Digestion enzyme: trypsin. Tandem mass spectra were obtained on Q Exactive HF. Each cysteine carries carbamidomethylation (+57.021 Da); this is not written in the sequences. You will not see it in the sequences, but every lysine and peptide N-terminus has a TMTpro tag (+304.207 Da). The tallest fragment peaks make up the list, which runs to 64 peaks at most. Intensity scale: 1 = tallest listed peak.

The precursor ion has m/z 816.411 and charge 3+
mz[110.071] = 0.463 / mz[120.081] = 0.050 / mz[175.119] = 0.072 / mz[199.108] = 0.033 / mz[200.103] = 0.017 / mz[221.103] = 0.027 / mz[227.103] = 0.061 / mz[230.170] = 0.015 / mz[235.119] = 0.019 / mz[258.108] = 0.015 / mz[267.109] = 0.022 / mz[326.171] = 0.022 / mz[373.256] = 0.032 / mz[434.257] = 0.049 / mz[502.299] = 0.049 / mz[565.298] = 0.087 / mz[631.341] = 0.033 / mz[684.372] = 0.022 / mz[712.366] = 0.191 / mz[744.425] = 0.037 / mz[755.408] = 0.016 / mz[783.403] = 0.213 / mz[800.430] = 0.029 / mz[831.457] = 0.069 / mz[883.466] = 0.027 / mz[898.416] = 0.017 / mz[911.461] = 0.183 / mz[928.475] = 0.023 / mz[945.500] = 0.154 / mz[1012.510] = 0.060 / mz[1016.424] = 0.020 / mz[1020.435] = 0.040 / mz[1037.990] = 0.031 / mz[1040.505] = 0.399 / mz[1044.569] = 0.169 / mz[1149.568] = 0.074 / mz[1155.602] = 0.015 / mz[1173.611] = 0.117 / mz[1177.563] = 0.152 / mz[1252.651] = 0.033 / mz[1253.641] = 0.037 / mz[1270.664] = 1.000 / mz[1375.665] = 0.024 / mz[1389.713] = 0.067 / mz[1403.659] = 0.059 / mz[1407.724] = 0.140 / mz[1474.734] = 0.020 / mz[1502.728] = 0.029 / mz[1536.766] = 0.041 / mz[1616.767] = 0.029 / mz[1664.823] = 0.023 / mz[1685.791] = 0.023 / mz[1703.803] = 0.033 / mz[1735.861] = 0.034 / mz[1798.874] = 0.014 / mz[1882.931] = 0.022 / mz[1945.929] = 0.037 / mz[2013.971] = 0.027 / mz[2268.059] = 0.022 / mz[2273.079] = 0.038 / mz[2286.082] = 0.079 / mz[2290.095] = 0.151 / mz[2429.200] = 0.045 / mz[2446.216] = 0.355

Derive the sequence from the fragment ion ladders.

In neutral form, the 3+ precursor at m/z 816.411 has a mass of 2446.211 Da.

Start at 19.018 (water plus a proton) and follow the y series from the C-terminus:
y1 175.119: +156.101 = R
y3 373.256: +198.137 = a mass that would fit V + V
y4 502.299: +129.043 = E
y5 631.341: +129.042 = E
y6 744.425: +113.084 = L/I
y7 831.457: +87.032 = S
y8 945.500: +114.043 = N
y9 1044.569: +99.069 = V
y10 1173.611: +129.042 = E
y11 1270.664: +97.053 = P
y12 1407.724: +137.060 = H
y13 1536.766: +129.042 = E
y14 1664.823: +128.057 = Q
y15 1735.861: +71.038 = A
y16 1882.931: +147.070 = F
y17 2013.971: +131.040 = M
Interval from the last y ion to the full peptide (MH+): 433.25 = E with the terminal +304.21

b ions, from the N-terminus, starting at a proton (1.007):
b1 434.257: +433.250 = E with the terminal +304.21
b2 565.298: +131.041 = M
b3 712.366: +147.068 = F
b4 783.403: +71.037 = A
b5 911.461: +128.058 = Q
b6 1040.505: +129.044 = E
b7 1177.563: +137.058 = H
b9 1403.659: +226.096 = maybe E + P; order not shown
b10 1502.728: +99.069 = V
b11 1616.767: +114.039 = N
b12 1703.803: +87.036 = S
b14 1945.929: +242.126 = maybe E + L/I; order not shown

Sequence with mass gaps: EMFAQEHPEVNSLEE(198.137 Da)R. Each L may be isoleucine.

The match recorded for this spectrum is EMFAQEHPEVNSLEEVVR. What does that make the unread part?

198.137 = VV (calculated 198.137)
Peptide mass: 2446.212 Da (calculated).

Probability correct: 99%
Fragment ions:
110.071,immonium H
120.081,immonium F
175.119,y1
199.108,int PE-CO
200.103,int AQ
227.103,int PE
235.119,int HP
258.108,int QE
267.109,int EH
326.171,int PEV
373.256,y3
434.257,b1
502.299,y4
565.298,b2
631.341,y5
684.372,a3
712.366,b3
744.425,y6
755.408,a4
783.403,b4
831.457,y7
883.466,a5
911.461,b5
928.475,y8-NH3
945.500,y8
1012.510,a6
1037.990,b15++
1040.505,b6
1044.569,y9
1149.568,a7
1155.602,y10-H2O
1173.611,y10
1177.563,b7
1252.651,y11-H2O
1253.641,y11-NH3
1270.664,y11
1375.665,a9
1389.713,y12-H2O
1403.659,b9
1407.724,y12
1474.734,a10
1502.728,b10
1536.766,y13
1616.767,b11
1664.823,y14
1685.791,b12-H2O
1703.803,b12
1735.861,y15
1798.874,b13-H2O
1882.931,y16
1945.929,b14
2013.971,y17